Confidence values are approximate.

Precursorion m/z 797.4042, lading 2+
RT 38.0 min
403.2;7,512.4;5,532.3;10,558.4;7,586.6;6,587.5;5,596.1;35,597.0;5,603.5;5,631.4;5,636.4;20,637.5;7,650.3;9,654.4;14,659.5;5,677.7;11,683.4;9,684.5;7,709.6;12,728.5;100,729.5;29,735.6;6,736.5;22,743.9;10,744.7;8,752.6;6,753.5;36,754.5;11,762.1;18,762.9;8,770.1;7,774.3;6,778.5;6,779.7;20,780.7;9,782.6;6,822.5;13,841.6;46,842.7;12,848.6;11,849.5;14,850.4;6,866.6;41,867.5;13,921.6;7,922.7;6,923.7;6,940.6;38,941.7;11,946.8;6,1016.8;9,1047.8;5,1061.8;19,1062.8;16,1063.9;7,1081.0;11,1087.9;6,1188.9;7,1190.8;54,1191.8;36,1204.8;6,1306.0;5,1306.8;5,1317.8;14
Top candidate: (+57.02)-GYQTFVIPNDIGGR
Confidence: 45%
Alternatives: another sequence or form 55%
Assignments:
631.4	y6
728.5	y7 +P
841.6	y8 +I
940.6	y9 +V
1188.9	y11 +TF
654.4	b5
753.5	b6 +V
866.6	b7 +I
923.7	y9-NH3
636.4	b5-H2O
735.6	b6-H2O
736.5	b6-NH3
848.6	b7-H2O
849.5	b7-NH3
729.5	y7 M+1
754.5	b6 M+1
842.7	y8 M+1
850.4	b7-NH3 M+1
867.5	b7 M+1
941.7	y9 M+1

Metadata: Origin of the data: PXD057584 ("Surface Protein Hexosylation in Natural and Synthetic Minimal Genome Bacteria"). Species listed for the study: Mycoplasmoides genitalium G37 and Mycoplasma mycoides subsp. capri str. GM12. Stationary-phase cells grown in SP4 with maltose, PBS-washed, osmotically lysed, membranes pelleted at 36,000 x g; Rapigest, reduction/alkylation, trypsin/Lys-C digest, C18 cleanup; nanoLC C18 on Orbitrap Velos Pro, top-18 CID DDA. The sample: strain: JCVI-Syn3A; material: membrane-enriched cell fraction; genotype: synthetic minimal genome; medium: SP4 medium with 3 mg/mL maltose; time: stationary phase; extract: trypsin/Lys-C digest, C18 cleanup. Protein cleavage by trypsin. Which instrument? LTQ Orbitrap Velos Pro. Fragment m/z values are accurate only to about 0.5.